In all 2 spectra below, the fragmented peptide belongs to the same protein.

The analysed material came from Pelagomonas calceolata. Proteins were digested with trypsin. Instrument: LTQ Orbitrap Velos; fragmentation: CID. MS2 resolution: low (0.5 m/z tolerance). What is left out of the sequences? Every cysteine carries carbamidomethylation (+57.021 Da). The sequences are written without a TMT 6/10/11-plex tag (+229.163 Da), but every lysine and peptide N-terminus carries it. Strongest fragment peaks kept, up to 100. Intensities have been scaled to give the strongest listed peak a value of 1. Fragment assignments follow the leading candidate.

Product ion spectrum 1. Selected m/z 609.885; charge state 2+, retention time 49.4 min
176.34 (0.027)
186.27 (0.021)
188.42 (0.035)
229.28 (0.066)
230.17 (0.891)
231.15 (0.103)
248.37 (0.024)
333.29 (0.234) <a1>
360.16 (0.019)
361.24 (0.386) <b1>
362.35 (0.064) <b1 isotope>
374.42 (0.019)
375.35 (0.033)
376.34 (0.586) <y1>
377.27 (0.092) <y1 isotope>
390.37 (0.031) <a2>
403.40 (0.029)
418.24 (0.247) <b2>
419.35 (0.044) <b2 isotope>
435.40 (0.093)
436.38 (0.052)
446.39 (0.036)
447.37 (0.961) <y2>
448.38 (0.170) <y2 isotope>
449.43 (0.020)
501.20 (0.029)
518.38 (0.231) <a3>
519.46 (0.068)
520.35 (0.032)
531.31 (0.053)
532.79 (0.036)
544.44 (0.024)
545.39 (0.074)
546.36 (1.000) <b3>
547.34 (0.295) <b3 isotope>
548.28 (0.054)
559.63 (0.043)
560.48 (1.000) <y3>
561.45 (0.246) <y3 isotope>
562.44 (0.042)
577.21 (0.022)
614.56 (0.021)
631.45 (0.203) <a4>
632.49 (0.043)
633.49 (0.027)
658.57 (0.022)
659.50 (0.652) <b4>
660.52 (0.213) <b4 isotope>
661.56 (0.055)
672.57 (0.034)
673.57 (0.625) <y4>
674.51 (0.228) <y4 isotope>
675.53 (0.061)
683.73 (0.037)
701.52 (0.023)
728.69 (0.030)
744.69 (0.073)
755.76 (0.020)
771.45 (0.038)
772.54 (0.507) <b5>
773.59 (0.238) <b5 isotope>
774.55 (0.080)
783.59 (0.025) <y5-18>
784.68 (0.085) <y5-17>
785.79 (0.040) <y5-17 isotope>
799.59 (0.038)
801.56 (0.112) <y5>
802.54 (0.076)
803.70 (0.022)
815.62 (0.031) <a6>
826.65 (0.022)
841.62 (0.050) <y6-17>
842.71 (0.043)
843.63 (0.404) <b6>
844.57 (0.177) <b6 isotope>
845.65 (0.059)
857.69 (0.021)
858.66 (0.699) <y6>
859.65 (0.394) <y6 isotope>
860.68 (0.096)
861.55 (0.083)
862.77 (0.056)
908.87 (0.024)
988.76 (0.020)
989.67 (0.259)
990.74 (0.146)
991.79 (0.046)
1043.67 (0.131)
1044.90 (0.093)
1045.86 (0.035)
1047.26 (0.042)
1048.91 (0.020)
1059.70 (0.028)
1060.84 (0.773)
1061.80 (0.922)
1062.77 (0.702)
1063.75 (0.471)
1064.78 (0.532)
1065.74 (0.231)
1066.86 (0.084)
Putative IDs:
#1 MGQILAK	near certain

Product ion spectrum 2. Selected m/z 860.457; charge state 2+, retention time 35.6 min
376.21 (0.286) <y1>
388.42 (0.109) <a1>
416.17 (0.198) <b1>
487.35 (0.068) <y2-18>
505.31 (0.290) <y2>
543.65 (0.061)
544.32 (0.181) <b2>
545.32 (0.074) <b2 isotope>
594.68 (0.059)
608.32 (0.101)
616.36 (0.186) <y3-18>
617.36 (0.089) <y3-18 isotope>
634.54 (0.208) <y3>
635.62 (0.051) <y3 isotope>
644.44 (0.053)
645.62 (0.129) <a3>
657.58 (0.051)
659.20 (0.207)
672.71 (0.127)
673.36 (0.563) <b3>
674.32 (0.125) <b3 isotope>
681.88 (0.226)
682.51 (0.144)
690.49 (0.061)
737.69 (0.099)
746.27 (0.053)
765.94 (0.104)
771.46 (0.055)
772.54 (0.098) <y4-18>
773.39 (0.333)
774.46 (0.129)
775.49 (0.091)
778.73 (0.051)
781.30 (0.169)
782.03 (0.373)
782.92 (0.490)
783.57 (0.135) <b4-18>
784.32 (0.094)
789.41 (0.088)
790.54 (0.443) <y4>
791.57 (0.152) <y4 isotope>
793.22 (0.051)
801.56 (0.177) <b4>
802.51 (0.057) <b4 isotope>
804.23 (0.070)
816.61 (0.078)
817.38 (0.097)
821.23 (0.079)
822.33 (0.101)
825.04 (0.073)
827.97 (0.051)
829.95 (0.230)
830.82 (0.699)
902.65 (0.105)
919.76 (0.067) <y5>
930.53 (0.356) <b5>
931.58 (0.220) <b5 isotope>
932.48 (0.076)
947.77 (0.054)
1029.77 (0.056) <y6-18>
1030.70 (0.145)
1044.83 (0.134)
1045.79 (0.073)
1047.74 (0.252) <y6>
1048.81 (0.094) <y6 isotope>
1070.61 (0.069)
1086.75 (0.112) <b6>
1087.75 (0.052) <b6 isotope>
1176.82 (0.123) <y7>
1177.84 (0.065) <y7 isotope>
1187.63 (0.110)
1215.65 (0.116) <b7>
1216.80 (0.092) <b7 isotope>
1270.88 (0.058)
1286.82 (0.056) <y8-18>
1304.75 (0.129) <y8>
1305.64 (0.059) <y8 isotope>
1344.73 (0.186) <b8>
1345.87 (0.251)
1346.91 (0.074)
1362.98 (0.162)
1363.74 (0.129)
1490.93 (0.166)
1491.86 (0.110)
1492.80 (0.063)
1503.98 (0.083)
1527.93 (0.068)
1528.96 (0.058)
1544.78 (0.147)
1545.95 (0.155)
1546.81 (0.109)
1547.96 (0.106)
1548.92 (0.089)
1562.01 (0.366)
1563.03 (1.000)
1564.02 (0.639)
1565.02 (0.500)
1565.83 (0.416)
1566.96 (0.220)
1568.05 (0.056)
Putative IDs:
#1 WQEQEREEK	near certain

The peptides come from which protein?
AAA+ ATPase domain-containing protein (PECAL_3P11740, A0A8J2WWG8).

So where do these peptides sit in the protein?
WQEQEREEK (128-136), MGQILAK (229-235).

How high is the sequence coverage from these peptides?
Of 451 residues, they cover 16 (4%).